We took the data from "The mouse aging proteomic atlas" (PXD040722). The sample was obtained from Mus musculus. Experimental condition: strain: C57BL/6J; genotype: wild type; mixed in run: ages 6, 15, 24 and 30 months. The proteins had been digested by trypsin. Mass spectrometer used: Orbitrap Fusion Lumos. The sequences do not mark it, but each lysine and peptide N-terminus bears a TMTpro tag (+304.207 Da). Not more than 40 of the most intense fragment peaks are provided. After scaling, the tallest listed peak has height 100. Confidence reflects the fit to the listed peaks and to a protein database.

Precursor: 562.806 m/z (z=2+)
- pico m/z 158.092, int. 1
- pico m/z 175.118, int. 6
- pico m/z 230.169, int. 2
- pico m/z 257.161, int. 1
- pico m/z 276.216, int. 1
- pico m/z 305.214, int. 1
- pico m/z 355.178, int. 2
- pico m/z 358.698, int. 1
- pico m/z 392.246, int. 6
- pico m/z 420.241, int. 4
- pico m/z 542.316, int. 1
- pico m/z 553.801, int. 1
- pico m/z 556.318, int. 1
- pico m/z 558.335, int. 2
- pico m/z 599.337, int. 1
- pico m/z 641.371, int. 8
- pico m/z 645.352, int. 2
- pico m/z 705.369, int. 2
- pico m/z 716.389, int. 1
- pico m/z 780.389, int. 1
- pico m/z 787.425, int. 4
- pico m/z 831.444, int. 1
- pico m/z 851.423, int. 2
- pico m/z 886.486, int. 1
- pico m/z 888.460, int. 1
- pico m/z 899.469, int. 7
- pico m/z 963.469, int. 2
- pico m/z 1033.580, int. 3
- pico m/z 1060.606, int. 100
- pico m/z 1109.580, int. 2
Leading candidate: DM[Oxidation]AAAAVR [almost certain]
Formula: C40[13C]7H82N12[15N]2O15S; Monoisotopic mass: 1123.5980 Da; Matched intensity: 25%; Source protein: RNA 3'-terminal phosphate cyclase (RtcA, Q9D7H3); Organism: Mus musculus; Measured neutral mass: 1123.597 Da
Peak labels:
- pico m/z 158.092, int. 1 "y1-NH3"
- pico m/z 175.118, int. 6 "y1"
- pico m/z 230.169, int. 2 "?"
- pico m/z 257.161, int. 1 "y2-NH3"
- pico m/z 276.216, int. 1 "?"
- pico m/z 305.214, int. 1 "intact tag"
- pico m/z 355.178, int. 2 "?"
- pico m/z 358.698, int. 1 "?"
- pico m/z 392.246, int. 6 "a1"
- pico m/z 420.241, int. 4 "b1"
- pico m/z 542.316, int. 1 "?"
- pico m/z 553.801, int. 1 "parent-H2O++"
- pico m/z 556.318, int. 1 "?"
- pico m/z 558.335, int. 2 "y6"
- pico m/z 599.337, int. 1 "?"
- pico m/z 641.371, int. 8 "y7-CH4SO"
- pico m/z 645.352, int. 2 "b4-CH4SO"
- pico m/z 705.369, int. 2 "y7"
- pico m/z 716.389, int. 1 "b5-CH4SO"
- pico m/z 780.389, int. 1 "b5"
- pico m/z 787.425, int. 4 "b6-CH4SO"
- pico m/z 831.444, int. 1 "?"
- pico m/z 851.423, int. 2 "b6"
- pico m/z 886.486, int. 1 "?"
- pico m/z 888.460, int. 1 "?"
- pico m/z 899.469, int. 7 "?"
- pico m/z 963.469, int. 2 "?"
- pico m/z 1033.580, int. 3 "?"
- pico m/z 1060.606, int. 100 "?"
- pico m/z 1109.580, int. 2 "?"